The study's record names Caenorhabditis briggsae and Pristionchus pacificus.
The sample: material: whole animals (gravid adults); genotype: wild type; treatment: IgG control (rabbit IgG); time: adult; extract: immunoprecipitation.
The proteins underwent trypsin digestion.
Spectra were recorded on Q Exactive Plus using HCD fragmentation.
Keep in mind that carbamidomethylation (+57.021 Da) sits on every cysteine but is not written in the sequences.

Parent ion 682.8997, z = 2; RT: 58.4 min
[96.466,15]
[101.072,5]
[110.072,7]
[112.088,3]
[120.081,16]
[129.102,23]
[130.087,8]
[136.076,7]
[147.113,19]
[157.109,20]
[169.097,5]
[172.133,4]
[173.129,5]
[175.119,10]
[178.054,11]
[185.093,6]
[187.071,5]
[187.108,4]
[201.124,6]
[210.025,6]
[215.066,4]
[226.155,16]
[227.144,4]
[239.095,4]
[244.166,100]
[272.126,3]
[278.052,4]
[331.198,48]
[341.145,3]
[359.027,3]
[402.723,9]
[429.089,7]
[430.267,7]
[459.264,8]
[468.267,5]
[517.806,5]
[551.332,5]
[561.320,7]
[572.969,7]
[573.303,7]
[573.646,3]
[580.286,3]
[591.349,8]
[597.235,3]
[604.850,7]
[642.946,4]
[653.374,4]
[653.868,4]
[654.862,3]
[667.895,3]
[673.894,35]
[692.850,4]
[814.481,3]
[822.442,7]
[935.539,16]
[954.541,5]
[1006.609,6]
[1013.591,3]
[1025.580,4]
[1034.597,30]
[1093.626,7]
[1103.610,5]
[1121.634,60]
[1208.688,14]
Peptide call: RPPSLPSSIVSPK, 0.99
PTMs: none
Calculated mass: 1363.7823 Da
Explained intensity: 70%
Backbone bonds with an ion: 7 of 12
Source protein: Fibronectin type-III domain-containing protein (WBGene00107389, A0A8R1UDF7)
Position in protein: 2984-2996
What each peak is:
y1 +K: 147.11
y2 +P: 244.17
y3 +S: 331.20
y4 +V: 430.27
y12: 1208.69
y12 2+: 604.85
b5: 551.33
b8 +PSS: 822.44
b9 +I: 935.54
b9 2+: 468.27
b10 +V: 1034.60
b10 2+: 517.81
b11 +S: 1121.63
b11 2+: 561.32
y1-H2O: 129.10
y1-NH3: 130.09
y2-H2O: 226.16
y11-H2O: 1093.63
b8-H2O 2+: 402.72
b9-H2O 2+: 459.26
b11-H2O: 1103.61
a10: 1006.61
p-H2O 2+: 673.89
internal VS-H2O: 169.10
internal SL-CO: 173.13
internal PS: 185.09
internal VS: 187.11
internal SL: 201.12
internal PSS: 272.13
Imm-R-NH3: 112.09